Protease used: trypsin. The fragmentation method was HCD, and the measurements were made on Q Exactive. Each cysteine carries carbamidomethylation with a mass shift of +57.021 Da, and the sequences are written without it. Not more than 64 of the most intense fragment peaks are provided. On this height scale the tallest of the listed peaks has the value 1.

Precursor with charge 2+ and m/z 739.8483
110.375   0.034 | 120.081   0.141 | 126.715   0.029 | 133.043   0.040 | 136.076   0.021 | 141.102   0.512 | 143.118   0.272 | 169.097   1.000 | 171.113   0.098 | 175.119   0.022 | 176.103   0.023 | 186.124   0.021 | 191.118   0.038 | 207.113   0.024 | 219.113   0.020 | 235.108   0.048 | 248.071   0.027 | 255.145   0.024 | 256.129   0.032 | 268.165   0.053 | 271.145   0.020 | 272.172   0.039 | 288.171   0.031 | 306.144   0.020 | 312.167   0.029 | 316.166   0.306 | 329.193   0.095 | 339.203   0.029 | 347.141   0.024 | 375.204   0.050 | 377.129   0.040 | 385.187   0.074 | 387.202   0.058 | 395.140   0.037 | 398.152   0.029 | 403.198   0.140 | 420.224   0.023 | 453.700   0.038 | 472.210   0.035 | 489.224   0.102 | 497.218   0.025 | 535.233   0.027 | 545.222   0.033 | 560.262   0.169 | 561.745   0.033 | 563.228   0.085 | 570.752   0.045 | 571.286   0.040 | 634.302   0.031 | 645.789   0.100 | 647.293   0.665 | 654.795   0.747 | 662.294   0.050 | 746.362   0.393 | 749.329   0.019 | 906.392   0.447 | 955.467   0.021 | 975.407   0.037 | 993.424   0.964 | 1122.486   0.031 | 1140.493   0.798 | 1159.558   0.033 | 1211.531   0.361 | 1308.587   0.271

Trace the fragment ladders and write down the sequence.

At charge 2+, a precursor m/z of 739.8483 gives a neutral mass of 1477.682 Da.

In the y series, reading runs from the C-terminus and begins at water plus a proton (19.018):
y1 175.119: +156.101 = R
y2 272.172: +97.053 = P
y3 329.193: +57.021 = G
y4 489.224: +160.031 = C(+57.02)
y5 560.262: +71.038 = A
y6 647.293: +87.031 = S
y7 746.362: +99.069 = V
y8 906.392: +160.030 = C(+57.02)
y9 993.424: +87.032 = S
y10 1140.493: +147.069 = F
y11 1211.531: +71.038 = A
y12 1308.587: +97.056 = P
What is left from the last y ion to MH+: 170.10 = possibly A + V, or G + L/I

Reading from the N-terminal end, the b series starts at a proton (1.007):
b2 171.113: +170.106 = possibly A + V, or G + L/I
b3 268.165: +97.052 = P
b4 339.203: +71.038 = A

These singly charged ions give only part of the sequence: <170.106>PAFSCVSACGPR.

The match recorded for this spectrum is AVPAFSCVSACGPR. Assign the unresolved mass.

AV accounts for the 170.106 gap (calc. 170.106).
Calculated mass 1477.681 Da; observed 1477.682 Da.

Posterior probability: 99%
Explained peaks: 175.119 = y1, 272.172 = y2, 329.193 = y3, 489.224 = y4, 560.262 = y5, 647.293 = y6, 746.362 = y7, 906.392 = y8, 453.700 = y8++, 993.424 = y9, 497.218 = y9++, 1140.493 = y10, 570.752 = y10++, 1211.531 = y11, 1308.587 = y12, 654.795 = y12++, 171.113 = b2, 268.165 = b3, 339.203 = b4, 255.145 = y2-NH3, 312.167 = y3-NH3, 975.407 = y9-H2O, 1122.486 = y10-H2O, 561.745 = y10-H2O++, 645.789 = y12-H2O++, 143.118 = a2, 141.102 = int PA-CO, 169.097 = int PA, 191.118 = int AF-CO, 207.113 = int FS-CO, 219.113 = int AF, 235.108 = int FS, 248.071 = int SC, 306.144 = int AFS, 316.166 = int PAF, 347.141 = int SCV, 377.129 = int FSC-H2O, 395.140 = int FSC, 403.198 = int PAFS, 563.228 = int PAFSC, 662.294 = int PAFSCV, 120.081 = immonium F, 133.043 = immonium C(cam)